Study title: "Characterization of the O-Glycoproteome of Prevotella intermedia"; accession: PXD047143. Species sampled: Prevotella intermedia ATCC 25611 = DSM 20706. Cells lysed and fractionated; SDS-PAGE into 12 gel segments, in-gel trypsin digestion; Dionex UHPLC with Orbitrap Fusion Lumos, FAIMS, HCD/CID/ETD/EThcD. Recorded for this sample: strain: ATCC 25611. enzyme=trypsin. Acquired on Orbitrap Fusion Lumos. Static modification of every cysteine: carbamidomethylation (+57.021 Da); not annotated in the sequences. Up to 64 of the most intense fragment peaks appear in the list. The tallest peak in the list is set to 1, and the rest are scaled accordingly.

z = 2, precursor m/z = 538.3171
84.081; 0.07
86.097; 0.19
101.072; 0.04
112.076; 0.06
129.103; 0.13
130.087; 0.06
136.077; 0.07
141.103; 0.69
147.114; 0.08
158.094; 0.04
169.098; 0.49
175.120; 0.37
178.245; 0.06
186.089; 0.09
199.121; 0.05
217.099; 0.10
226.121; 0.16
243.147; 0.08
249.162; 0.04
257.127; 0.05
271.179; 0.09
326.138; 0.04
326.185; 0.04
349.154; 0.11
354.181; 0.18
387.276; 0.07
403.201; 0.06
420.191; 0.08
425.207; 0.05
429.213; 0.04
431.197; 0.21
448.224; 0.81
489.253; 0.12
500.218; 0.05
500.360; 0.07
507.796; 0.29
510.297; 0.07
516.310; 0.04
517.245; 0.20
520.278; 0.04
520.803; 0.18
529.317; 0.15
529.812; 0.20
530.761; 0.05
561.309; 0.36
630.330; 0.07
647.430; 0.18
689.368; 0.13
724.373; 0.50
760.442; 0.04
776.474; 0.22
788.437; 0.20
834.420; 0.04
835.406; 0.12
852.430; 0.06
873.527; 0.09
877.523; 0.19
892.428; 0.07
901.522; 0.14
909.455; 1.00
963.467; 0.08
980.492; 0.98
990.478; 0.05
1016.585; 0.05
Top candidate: (ac)-RTEFIVLR, 0.70
Assigned peaks: 86.097 (imm(L/I)), 158.094 (y1-NH3), 175.120 (y1), 199.121 (b1), 271.179 (y2-NH3), 387.276 (y3), 429.213 (b3), 500.360 (y4), 529.317 (prec-H2O++), 529.812 (prec-NH3++), 647.430 (y5), 689.368 (b5), 760.442 (a6), 776.474 (y6), 788.437 (b6), 873.527 (a7), 877.523 (y7), 901.522 (b7)